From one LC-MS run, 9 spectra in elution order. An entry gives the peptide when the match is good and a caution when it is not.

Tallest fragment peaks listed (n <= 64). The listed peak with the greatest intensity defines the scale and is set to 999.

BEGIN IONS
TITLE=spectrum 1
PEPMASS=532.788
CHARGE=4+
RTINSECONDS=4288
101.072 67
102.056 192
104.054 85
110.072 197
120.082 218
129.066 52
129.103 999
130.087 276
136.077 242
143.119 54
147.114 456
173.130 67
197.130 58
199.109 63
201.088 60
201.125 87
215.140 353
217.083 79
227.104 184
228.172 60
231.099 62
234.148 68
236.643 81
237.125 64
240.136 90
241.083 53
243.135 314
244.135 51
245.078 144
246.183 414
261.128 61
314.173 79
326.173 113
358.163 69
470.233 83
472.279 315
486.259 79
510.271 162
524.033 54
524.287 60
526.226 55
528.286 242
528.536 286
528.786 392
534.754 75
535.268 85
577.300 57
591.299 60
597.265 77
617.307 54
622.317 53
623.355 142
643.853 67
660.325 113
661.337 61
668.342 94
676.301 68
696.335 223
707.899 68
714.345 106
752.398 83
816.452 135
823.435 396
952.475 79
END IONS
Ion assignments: 129.103 -> y1-H2O, 147.114 -> y1, 246.183 -> y2, 528.786 -> parent-NH3++++ iso1, 472.279 -> y4, 528.536 -> parent-NH3++++, 130.087 -> y1-NH3, 528.286 -> parent-H2O++++, 696.335 -> b6-H2O, 102.056 -> a1, 816.452 -> y7, 326.173 -> int PEV, 714.345 -> b6, 470.233 -> b8-H2O++, 236.643 -> y4++, 486.259 -> int KDEL, 597.265 -> b5-H2O, 534.754 -> b9-H2O++, 358.163 -> int DEL, 707.899 -> y12++, 643.853 -> y11++, 231.099 -> a2, 591.299 -> b10-H2O++, 228.172 -> y2-H2O, 526.226 -> b4-H2O, 241.083 -> b2-H2O
Hits:
  EEERAVKDELLSEKPEVK - 90%
Molecular formula: C91H154N24O34
Theoretical neutral mass: 2127.1059 Da
Organism: Homo sapiens

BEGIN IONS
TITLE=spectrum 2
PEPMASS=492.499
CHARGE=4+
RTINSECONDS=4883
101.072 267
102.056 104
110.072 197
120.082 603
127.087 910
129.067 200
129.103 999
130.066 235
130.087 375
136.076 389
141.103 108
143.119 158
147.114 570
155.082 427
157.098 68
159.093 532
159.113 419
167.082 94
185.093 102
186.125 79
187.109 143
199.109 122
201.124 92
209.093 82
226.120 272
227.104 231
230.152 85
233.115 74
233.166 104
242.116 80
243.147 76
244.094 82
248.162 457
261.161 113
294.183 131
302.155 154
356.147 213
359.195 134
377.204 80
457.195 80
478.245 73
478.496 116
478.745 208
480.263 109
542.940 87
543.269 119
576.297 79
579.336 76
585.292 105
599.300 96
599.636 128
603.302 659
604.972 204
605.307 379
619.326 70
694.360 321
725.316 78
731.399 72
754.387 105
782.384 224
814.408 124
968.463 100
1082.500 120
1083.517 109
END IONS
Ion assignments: 129.103 -> y1-H2O, 127.087 -> a2, 603.302 -> y5, 120.082 -> imm. F, 147.114 -> y1, 159.093 -> imm. W, 248.162 -> y2, 155.082 -> b2, 159.113 -> int SV-CO, 136.076 -> imm. Y, 605.307 -> y14+++ iso1, 130.087 -> y1-NH3, 227.104 -> int PE, 356.147 -> int PEE, 478.745 -> y15++++ iso2, 604.972 -> y14+++, 302.155 -> y5++, 187.109 -> int SV, 359.195 -> y3-H2O, 199.109 -> int PE-CO, 543.269 -> y12+++ iso1, 478.496 -> y15++++ iso1, 585.292 -> y5-H2O, 102.056 -> imm. E, 185.093 -> int PS, 167.082 -> int PS-H2O, 542.940 -> y12+++, 230.152 -> y2-H2O, 209.093 -> int PE-H2O, 242.116 -> b3, 377.204 -> y3, 457.195 -> int PEET, 243.147 -> int NK, 478.245 -> y15++++, 731.399 -> y6, 157.098 -> int PS-CO
Hits:
  GPSVFREYWNKPEETK - 99%
Molecular formula: C90H131N23O27
Theoretical neutral mass: 1965.9585 Da
Organism: Homo sapiens

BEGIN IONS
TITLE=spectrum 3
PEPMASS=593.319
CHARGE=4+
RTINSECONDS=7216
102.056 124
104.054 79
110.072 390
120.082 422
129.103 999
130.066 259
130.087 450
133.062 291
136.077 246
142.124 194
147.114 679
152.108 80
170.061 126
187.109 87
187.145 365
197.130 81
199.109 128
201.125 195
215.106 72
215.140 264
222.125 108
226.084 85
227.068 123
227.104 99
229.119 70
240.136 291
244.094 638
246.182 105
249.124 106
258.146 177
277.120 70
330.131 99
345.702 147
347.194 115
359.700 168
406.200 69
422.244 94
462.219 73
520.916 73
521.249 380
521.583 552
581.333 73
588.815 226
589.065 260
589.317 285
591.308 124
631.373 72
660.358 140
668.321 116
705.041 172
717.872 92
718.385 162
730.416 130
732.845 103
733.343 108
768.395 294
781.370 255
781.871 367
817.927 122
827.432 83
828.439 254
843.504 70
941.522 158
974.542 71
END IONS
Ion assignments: 129.103 -> y1-H2O, 147.114 -> y1, 130.087 -> y1-NH3, 110.072 -> imm. H, 768.395 -> y14++, 240.136 -> b2-H2O, 589.317 -> parent-NH3++++ iso1, 589.065 -> parent-NH3++++, 588.815 -> parent-H2O++++, 258.146 -> b2, 705.041 -> y19+++, 359.700 -> b6-H2O++, 660.358 -> y12++, 102.056 -> a1, 591.308 -> y16+++, 817.927 -> y15++, 246.182 -> y2, 717.872 -> y13++, 104.054 -> imm. M, 581.333 -> b5-H2O
Hits:
  EKN[Deamidated]LLHVTDTGVGMTREELVK - 85%
Molecular formula: C101H172N28O35S
Theoretical neutral mass: 2369.2261 Da
Organism: Homo sapiens

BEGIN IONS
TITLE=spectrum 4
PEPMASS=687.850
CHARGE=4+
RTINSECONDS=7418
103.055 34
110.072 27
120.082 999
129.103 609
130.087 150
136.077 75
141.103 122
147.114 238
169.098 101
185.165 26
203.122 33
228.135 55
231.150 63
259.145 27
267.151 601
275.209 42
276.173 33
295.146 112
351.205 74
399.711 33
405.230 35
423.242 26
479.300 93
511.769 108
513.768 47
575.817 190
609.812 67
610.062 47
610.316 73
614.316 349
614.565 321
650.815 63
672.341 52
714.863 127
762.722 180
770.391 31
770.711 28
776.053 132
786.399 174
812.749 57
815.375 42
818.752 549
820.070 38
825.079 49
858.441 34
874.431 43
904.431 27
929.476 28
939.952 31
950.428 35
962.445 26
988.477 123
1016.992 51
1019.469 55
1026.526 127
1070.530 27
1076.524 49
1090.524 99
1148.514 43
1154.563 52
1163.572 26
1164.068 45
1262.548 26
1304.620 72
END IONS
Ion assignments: 120.082 -> imm. F, 129.103 -> y1-H2O, 267.151 -> a2, 818.752 -> y22+++, 614.316 -> y22++++, 614.565 -> y22++++ iso1, 147.114 -> y1, 575.817 -> y10++, 762.722 -> y20+++, 786.399 -> y21+++, 130.087 -> y1-NH3, 714.863 -> y12++, 141.103 -> int PA-CO, 295.146 -> b2, 169.098 -> int PA, 479.300 -> y4, 136.077 -> imm. Y, 874.431 -> b8-H2O, 275.209 -> y2, 276.173 -> int FK, 962.445 -> b17-NH3++
Hits:
  FFPASADRTVIDYN[Deamidated]GERTLDGFKK - 90%
Molecular formula: C124H186N32O39
Theoretical neutral mass: 2747.3555 Da
Organism: Homo sapiens

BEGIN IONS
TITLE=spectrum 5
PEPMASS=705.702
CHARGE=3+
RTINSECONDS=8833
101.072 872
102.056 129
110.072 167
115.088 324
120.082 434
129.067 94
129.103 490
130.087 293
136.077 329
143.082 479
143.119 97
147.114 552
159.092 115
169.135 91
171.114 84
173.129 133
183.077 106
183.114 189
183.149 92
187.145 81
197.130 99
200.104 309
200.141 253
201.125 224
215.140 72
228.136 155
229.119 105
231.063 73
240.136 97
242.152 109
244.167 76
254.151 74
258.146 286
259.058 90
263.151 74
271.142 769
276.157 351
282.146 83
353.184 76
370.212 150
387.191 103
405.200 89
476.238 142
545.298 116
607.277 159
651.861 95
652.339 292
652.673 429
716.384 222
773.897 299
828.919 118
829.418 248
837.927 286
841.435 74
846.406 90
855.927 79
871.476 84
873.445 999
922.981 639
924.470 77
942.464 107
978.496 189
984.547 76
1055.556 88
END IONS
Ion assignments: 873.445 -> y15++, 101.072 -> imm. Q, 271.142 -> b3, 922.981 -> y16++, 147.114 -> y1, 129.103 -> y1-H2O, 143.082 -> b2, 276.157 -> y2, 115.088 -> a2, 200.104 -> int AQ, 773.897 -> y13++, 130.087 -> y1-NH3, 258.146 -> y2-H2O, 837.927 -> y14++, 200.141 -> int QV-CO, 829.418 -> y14-NH3++, 716.384 -> y12++, 978.496 -> y17-NH3++, 607.277 -> y5, 228.136 -> int QV, 370.212 -> b4, 476.238 -> y4, 102.056 -> imm. E, 828.919 -> y14-H2O++, 387.191 -> y3-H2O, 143.119 -> int VA-CO, 651.861 -> y11++, 405.200 -> y3, 171.114 -> int VA, 353.184 -> b4-NH3
Hits:
  AAQVAQDEEIARLLMAEEK - 99%
Molecular formula: C89H151N25O32S
Theoretical neutral mass: 2114.0678 Da
Organism: Homo sapiens

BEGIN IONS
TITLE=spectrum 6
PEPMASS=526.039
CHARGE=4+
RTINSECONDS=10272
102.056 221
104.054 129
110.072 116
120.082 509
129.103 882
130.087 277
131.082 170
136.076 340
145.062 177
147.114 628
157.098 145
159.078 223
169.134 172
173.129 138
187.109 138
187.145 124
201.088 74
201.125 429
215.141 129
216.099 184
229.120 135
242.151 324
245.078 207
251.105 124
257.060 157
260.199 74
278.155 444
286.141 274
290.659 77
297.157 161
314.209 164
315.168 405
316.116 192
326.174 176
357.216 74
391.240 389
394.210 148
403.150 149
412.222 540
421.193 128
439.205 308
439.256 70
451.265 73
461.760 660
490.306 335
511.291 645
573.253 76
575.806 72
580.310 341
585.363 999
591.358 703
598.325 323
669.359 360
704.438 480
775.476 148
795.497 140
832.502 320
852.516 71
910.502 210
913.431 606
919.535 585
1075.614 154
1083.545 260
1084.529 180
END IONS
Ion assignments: 129.103 -> y1-H2O, 591.358 -> y5, 511.291 -> b5, 147.114 -> y1, 913.431 -> b9, 919.535 -> y9, 412.222 -> b4, 704.438 -> y6, 278.155 -> y2, 201.125 -> int TV, 315.168 -> b3, 391.240 -> y3, 669.359 -> b7, 580.310 -> b6-H2O, 490.306 -> y4, 242.151 -> int GAL, 598.325 -> b6, 832.502 -> y8, 130.087 -> y1-NH3, 286.141 -> int DLG, 1083.545 -> b11, 159.078 -> int SA, 102.056 -> imm. E, 245.078 -> int ED, 316.116 -> int AED, 216.099 -> int SGA, 145.062 -> int SG, 326.174 -> int EPV, 131.082 -> int SA-CO, 314.209 -> int LTV, 297.157 -> b3-H2O, 403.150 -> int SAED, 394.210 -> b4-H2O, 775.476 -> y7, 157.098 -> int GV, 187.109 -> int VS, 173.129 -> int TV-CO, 229.120 -> int DL, 104.054 -> imm. M, 215.141 -> int LT, 187.145 -> int LT-CO, 290.659 -> b6-H2O++, 357.216 -> int LGVS, 201.088 -> int AE, 451.265 -> y9-H2O++
Hits:
  KGEPVSAEDLGVSGALTVLMK - 99%
Molecular formula: C91H157N23O31S
Theoretical neutral mass: 2100.1137 Da
Organism: Homo sapiens

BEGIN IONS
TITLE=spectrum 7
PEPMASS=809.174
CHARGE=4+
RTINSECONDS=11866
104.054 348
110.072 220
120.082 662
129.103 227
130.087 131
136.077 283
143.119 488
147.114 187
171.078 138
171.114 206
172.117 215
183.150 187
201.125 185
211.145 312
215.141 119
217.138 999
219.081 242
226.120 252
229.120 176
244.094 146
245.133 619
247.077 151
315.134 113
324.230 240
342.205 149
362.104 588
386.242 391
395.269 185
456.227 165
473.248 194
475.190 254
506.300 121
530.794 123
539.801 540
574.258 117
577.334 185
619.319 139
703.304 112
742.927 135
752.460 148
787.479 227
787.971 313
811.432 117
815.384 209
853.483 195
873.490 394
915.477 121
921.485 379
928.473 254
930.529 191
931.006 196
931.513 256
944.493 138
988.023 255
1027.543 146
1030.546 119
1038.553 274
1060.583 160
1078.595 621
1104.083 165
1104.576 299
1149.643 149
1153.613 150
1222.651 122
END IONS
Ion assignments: 217.138 -> a2, 245.133 -> b2, 873.490 -> y16++, 386.242 -> y4, 104.054 -> imm. M, 1104.576 -> y20++ iso1, 1038.553 -> y19++, 931.513 -> y17++ iso1, 988.023 -> y18++, 928.473 -> b9, 787.479 -> y14++, 129.103 -> y1-H2O, 110.072 -> imm. H, 815.384 -> b8, 931.006 -> y17++, 473.248 -> b4, 147.114 -> y1, 201.125 -> y2-NH3, 1104.083 -> y20++, 1153.613 -> y21++, 342.205 -> int LLD, 244.094 -> int GN[Deamidated]A, 1027.543 -> b10, 130.087 -> y1-NH3
Hits:
  MLLDPMGGIVMTNDGN[Deamidated]AILREIQVQHPAAK - 50%
  MLLDPMGGIVMTNDGNAILREIQ[Deamidated]VQHPAAK - 20%
  MLLDPMGGIVMTNDGNAILREIQVQ[Deamidated]HPAAK - 15%
The doubt is over which residue is modified.
Organism: Homo sapiens

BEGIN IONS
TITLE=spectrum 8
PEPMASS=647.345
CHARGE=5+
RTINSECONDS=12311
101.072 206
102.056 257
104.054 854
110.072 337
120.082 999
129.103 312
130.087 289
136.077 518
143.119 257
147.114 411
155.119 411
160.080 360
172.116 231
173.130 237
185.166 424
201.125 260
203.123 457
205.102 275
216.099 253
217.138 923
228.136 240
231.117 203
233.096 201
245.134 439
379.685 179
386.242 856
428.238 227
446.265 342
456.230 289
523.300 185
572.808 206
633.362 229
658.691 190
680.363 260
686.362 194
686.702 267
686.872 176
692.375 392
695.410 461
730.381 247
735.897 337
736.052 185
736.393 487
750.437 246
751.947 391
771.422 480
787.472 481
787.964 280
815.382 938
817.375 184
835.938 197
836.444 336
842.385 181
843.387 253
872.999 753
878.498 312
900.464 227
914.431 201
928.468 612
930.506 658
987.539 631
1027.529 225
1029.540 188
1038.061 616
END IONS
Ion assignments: 815.382 -> b8, 217.138 -> a2, 386.242 -> y4, 104.054 -> imm. M, 872.999 -> y16++, 930.506 -> y17++, 987.539 -> y18++, 1038.061 -> y19++, 928.468 -> b9, 787.472 -> y14++, 695.410 -> y12++, 203.123 -> int VM-CO, 245.134 -> b2, 147.114 -> y1, 692.375 -> y19+++, 751.947 -> y13++, 110.072 -> imm. H, 878.498 -> y8, 129.103 -> y1-H2O, 130.087 -> y1-NH3, 456.230 -> int PMGGI, 205.102 -> int MT-CO, 201.125 -> y2-NH3, 102.056 -> imm. E, 216.099 -> int TN, 750.437 -> y7, 228.136 -> int QV, 1027.529 -> b10, 101.072 -> imm. Q, 231.117 -> int VM, 233.096 -> int MT, 658.691 -> y18+++, 1029.540 -> b29+++, 523.300 -> y5, 736.052 -> y20+++
Hits:
  MLLDPMGGIVMTNDGNAILREIQVQHPAAK - 99%
Molecular formula: C139H234N40O42S3
Theoretical neutral mass: 3231.6566 Da
Organism: Homo sapiens

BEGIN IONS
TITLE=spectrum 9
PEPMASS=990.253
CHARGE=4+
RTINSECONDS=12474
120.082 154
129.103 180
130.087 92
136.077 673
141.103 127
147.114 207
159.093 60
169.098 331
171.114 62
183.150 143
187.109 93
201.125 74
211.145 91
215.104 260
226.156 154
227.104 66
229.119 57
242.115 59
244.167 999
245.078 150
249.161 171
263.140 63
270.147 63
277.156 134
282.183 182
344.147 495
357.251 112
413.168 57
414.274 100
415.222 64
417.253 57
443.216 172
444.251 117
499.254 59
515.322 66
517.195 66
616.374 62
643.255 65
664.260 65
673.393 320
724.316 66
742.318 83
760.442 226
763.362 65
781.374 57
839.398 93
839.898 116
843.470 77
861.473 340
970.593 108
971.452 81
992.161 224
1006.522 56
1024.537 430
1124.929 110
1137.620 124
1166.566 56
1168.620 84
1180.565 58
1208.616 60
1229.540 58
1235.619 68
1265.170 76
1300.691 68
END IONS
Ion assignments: 244.167 -> y2, 136.077 -> imm. Y, 344.147 -> b3, 1024.537 -> y10, 861.473 -> y9, 169.098 -> int PA, 673.393 -> y7, 215.104 -> b2, 147.114 -> y1, 282.183 -> int PAL, 129.103 -> y1-H2O, 443.216 -> b4, 249.161 -> y5-H2O++, 120.082 -> imm. F, 226.156 -> y2-H2O, 245.078 -> int DE, 183.150 -> int PI-CO, 277.156 -> int LY, 141.103 -> int PA-CO, 1137.620 -> y11, 357.251 -> y3, 414.274 -> y4, 187.109 -> a2, 130.087 -> y1-NH3, 211.145 -> int PI, 843.470 -> y9-H2O, 201.125 -> int VT, 1300.691 -> y12, 515.322 -> y5, 227.104 -> int EP, 415.222 -> a4, 270.147 -> int TPA, 616.374 -> y6, 171.114 -> int GL, 159.093 -> imm. W, 1180.565 -> b21-NH3++, 229.119 -> int EV, 1006.522 -> y10-H2O
Hits:
  VDEVSTEPIPESWRSEVTFSTPALYIYTSGTTGLPK - 90%
Molecular formula: C179H273N41O60
Theoretical neutral mass: 3956.9571 Da
Organism: Homo sapiens

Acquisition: The sample was prepared from Homo sapiens. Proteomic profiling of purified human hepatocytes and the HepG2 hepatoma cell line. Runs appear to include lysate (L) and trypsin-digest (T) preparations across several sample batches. Sample details: method: Q Exactive, LC-MS/MS. Proteolysis: trypsin. MS/MS fragmentation: HCD.